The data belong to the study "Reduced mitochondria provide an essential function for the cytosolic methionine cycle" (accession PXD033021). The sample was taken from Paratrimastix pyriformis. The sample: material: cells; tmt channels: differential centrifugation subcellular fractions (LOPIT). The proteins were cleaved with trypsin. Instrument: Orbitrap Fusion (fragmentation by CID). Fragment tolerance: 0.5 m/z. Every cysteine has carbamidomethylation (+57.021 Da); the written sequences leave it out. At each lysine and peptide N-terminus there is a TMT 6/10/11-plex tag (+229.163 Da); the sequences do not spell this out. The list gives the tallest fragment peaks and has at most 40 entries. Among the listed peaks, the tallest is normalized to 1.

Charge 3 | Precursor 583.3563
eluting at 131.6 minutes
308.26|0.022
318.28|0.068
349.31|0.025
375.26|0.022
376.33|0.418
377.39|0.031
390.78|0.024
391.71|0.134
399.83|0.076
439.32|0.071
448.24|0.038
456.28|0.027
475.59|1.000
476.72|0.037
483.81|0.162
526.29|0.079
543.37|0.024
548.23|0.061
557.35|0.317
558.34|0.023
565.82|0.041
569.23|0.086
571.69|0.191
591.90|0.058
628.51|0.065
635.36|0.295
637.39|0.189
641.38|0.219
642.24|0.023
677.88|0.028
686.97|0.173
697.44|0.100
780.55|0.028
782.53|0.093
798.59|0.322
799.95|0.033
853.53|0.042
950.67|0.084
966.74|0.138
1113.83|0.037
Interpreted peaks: y1 376.33 | y3 635.36 | y3(2+) 318.28 | y4 782.53 | y4(2+) 391.71 | y5 853.53 | y6 950.67 | y7(2+) 526.29 | b2 456.28 | b3 569.23 | b4 697.44 | b5 798.59 | b5(2+) 399.83 | b7 966.74 | b7(2+) 483.81 | b8 1113.83 | b8(2+) 557.35 | b9(2+) 637.39 | b10(2+) 686.97 | b5-18 780.55 | b5-18(2+) 390.78 | b9-18(2+) 628.51 | y2 or y6(2+) 475.59 | y1 iso1 377.39
Best hit: LLIQTPAFCVK (very strong)
Modifications: only the fixed ones | Chemical formula: C76[13C]8H140N16[15N]2O19S | Precursor error: -0.1 ppm | Intensity explained: 81% | Backbone bonds with an ion: 9 of 10 | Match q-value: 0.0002 | Precursor neutral mass: 1747.047 Da